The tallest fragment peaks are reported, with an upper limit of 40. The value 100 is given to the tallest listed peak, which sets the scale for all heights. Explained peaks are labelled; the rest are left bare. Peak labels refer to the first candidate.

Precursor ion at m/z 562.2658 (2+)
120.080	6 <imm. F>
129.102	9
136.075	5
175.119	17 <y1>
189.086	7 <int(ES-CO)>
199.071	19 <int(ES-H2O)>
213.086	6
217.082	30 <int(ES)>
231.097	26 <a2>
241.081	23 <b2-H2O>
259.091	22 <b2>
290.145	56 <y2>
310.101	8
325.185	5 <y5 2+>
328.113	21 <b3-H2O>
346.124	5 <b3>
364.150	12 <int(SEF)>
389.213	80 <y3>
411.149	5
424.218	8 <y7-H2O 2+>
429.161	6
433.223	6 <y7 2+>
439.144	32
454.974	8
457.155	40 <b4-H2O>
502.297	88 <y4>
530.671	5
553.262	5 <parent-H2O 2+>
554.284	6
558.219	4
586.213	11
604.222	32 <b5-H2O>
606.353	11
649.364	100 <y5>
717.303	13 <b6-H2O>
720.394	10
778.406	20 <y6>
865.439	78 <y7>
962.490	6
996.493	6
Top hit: EESEFLVDR [0.99]
Formula: C48H74N12O19 | Monoisotopic mass: 1122.5193 Da | Matched intensity: 84% | Cleavages seen: 7 of 8 | Protein match: Toll-like receptor 1 (TLR1, Q15399) | Neutral mass: 1122.517 Da

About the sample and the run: The biological source of the sample is Homo sapiens. Precursors were fragmented using HCD.